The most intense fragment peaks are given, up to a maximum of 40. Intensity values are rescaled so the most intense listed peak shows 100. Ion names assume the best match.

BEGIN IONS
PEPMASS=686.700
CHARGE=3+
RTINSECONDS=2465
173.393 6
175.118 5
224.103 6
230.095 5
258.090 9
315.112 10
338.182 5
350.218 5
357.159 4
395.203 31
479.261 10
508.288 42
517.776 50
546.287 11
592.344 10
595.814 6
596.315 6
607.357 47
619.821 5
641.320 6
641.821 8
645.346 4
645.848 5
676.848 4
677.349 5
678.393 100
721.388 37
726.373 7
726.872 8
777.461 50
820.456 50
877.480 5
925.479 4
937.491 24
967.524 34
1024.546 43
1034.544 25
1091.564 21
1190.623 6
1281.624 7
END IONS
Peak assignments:
y1 175.12
y2 338.18
y3 395.20
y4 508.29
y5 607.36
y6 678.39
y7 777.46
y8 937.49
y9 1034.54
y9^2 517.78
y10 1091.56
y10^2 546.29
y11^2 619.82
b3 350.22
b4 479.26
b5 592.34
b6 721.39
b7 820.46
b8 967.52
b9 1024.55
b11 1281.62
b11^2 641.32
b13^2 726.37
internal-PC[+57.0215]-CO 230.10
internal-PC[+57.0215] 258.09
internal-GPC[+57.0215] 315.11
internal-PC[+57.0215]V 357.16
b11^2 iso1 641.82
b13^2 iso1 726.87
Assignment: LVHELEVFGPC[+57.0215]VAVIGYR
Conf.: 0.99
PTMs: carbamidomethylation on C11 | Chemical formula: C95H148N24O25S | Calculated mass: 2057.0768 Da | Explained intensity: 92% | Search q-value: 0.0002 | From protein: 3,4-dehydroadipyl-CoA semialdehyde dehydrogenase (boxD, A0A0D8FS84) | Observed mass: 2057.078 Da | Order not shown by the fragments: L1-H3

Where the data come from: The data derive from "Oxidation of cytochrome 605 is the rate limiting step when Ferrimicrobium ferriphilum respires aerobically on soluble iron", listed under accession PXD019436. Source organism: Ferrimicrobium acidiphilum DSM 19497. Sample conditions: run type: fraction series; strain: DSM 19497; material: cells; fraction: basic reverse phase fraction 03. Protease used: trypsin. Spectra were acquired by HCD fragmentation; the instrument was Orbitrap Fusion.